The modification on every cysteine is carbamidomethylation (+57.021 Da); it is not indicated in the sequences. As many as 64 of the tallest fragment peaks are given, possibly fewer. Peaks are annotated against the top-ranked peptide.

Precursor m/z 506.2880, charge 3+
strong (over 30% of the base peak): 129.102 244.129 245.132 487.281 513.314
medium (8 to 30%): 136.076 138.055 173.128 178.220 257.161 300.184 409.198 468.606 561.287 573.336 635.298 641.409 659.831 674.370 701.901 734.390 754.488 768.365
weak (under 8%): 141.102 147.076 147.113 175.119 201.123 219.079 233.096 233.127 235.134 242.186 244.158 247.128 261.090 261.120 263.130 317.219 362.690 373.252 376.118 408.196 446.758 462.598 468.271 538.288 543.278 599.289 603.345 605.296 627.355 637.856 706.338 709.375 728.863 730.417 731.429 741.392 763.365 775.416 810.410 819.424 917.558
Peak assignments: 175.119 = y1+ +R, 513.314 = y4+ +PIQ, 257.161 = y4++, 641.409 = y5+ +K, 754.488 = y6+ +L, 917.558 = y7+ +Y, 573.336 = y9++ +DL, 637.856 = y10++ +E, 763.365 = b5+, 136.076 = Y immonium
Peptide call: K[GG]EDLYLKPIQR (confidence 0.99)
Mods: a diglycine remnant of ubiquitin on K1
Theoretical neutral mass: 1515.8409 Da
Mass error: +0.8 ppm
Source protein: Elongation factor 2 (EEF2, P13639)
Taxon: Homo sapiens
Measured neutral mass: 1515.842 Da

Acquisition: The sample was obtained from Homo sapiens. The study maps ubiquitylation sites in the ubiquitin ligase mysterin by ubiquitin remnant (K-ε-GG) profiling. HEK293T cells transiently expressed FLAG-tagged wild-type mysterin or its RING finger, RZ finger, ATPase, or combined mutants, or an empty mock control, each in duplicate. The proteins had been digested by trypsin. The spectra come from Orbitrap Fusion Lumos, and fragmentation was by HCD.